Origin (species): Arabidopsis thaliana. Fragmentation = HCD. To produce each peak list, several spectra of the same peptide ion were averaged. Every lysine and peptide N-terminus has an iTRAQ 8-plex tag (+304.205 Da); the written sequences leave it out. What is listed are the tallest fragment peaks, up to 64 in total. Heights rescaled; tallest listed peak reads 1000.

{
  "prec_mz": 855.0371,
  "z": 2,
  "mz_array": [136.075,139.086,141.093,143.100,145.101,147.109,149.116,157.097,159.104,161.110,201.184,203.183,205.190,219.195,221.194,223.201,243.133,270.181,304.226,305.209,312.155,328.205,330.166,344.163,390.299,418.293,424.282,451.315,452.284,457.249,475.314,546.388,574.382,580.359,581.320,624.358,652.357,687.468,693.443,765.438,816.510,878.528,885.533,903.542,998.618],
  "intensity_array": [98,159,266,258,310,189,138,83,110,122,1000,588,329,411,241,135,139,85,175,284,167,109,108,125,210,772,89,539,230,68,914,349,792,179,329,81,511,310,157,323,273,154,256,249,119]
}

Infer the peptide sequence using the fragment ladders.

Precursor record: m/z 855.0371 | charge 2+ | neutral mass 1708.060 Da.

y ions: C-terminus first, starting mass water plus a proton (19.018):
y1 451.315: +432.297 = K(+304.21)
y2 580.359: +129.044 = E
y3 693.443: +113.084 = L/I
What remains between the final y ion and the whole peptide (MH+)? 1015.62 = a gap, not read here

b ladder as read from the N-terminus, with a proton (1.007) as the base:
b1 418.293: +417.286 = L/I with the terminal +304.21
b2 475.314: +57.021 = G
b3 574.382: +99.068 = V
b4 687.468: +113.086 = L/I
b5 816.510: +129.042 = E
b6 903.542: +87.032 = S

The complement of y 693.443 lies 113.09 from b 903.542: L/I

Sequence matched: IGVIESLLEK (theoretical mass 1708.060 Da). Note that the steps do not separate L from I.

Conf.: 99%
Fragment annotation: GV internal = 157.097, IE internal = 243.133, GVI internal = 270.181, intact tag = 305.209, IES-H2O internal = 312.155, IES internal = 330.166, a1 = 390.299, b1 = 418.293, y1 = 451.315, b2 = 475.314, a3 = 546.388, b3 = 574.382, y2 = 580.359, b4 = 687.468, y3 = 693.443, b5 = 816.510, b6-H2O = 885.533, b6 = 903.542, b7-H2O = 998.618